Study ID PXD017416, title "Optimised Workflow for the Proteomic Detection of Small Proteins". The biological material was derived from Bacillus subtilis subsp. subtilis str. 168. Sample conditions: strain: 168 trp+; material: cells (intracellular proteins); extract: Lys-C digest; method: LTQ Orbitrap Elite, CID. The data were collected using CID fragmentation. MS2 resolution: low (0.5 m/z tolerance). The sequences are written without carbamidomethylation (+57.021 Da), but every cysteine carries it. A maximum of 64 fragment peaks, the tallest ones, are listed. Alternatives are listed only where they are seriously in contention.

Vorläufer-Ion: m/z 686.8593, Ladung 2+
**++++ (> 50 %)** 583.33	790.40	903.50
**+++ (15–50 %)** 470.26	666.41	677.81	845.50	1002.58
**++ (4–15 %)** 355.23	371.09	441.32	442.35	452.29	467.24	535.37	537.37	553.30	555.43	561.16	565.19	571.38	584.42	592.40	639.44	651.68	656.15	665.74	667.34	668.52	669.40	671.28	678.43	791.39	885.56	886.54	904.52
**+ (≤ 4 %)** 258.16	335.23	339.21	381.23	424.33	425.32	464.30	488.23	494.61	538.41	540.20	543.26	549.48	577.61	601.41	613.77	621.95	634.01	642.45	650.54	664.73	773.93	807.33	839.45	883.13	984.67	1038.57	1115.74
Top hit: GAELVLTPGAEGMK
Confidence: near certain
Modifications: none | Formula: C59H101N15O20S | Precursor error: -2.0 ppm | Explained intensity: 70% | Bonds covered: 8 of 13 | Protein match: Cysteine synthase (cysK, P37887) | Taxon: Bacillus subtilis | Precursor neutral mass: 1371.704 Da | Specificity: one end was not made by the enzyme
Peaks accounted for: [(258.16, "b3"), (335.23, "y3"), (371.09, "b4"), (442.35, "a5"), (464.30, "y4"), (470.26, "b5"), (535.37, "y5"), (555.43, "a6"), (583.33, "b6"), (584.42, "b6 isotope"), (592.40, "y6"), (666.41, "b7-H2O"), (667.34, "b7-H2O isotope"), (671.28, "y7-H2O"), (677.81, "precursor-H2O++"), (790.40, "y8"), (791.39, "y8 isotope"), (885.56, "y9-H2O"), (903.50, "y9"), (904.52, "y9 isotope"), (1002.58, "y10"), (1038.57, "b11"), (1115.74, "y11")]